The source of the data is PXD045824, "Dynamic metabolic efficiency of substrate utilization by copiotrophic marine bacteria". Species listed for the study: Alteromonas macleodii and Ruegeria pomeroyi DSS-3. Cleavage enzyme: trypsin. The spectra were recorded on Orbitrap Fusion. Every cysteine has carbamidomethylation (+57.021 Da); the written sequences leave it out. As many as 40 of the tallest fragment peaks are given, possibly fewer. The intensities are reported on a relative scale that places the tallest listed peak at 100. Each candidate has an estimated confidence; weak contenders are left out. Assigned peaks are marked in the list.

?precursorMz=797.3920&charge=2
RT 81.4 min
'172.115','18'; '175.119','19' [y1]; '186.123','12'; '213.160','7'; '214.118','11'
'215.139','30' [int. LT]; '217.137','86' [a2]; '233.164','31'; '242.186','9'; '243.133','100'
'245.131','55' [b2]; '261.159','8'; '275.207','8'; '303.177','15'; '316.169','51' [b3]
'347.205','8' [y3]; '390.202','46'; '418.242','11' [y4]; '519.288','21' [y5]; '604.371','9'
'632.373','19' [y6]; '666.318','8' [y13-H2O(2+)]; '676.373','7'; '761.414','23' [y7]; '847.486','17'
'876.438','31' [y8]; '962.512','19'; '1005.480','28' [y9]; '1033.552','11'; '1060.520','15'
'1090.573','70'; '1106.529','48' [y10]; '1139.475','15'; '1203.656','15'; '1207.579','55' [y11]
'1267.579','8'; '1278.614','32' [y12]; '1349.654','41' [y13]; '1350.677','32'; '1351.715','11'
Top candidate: MLAATTEDELTAATR
Confidence in the match: 0.99
Chemical formula: C65H112N18O26S | Precursor error: -1.3 ppm | Share of listed intensity explained: 53% | Bonds covered: 12 of 14 | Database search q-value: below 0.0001 | Protein match: ABC transporter, periplasmic substrate-binding protein (SPO2066, Q5LRQ9) | Residues: 537-551 | Measured neutral mass: 1592.769 Da | Order taken from the database: M1-L2, A13-T14
Probable second peptide in the scan: IEFIGADGSVSELKK (2+), giving b2 243.133, y2 275.207, b3 390.202, y8 847.486, y9 962.512, y10 1033.552, y11 1090.573, y12 1203.656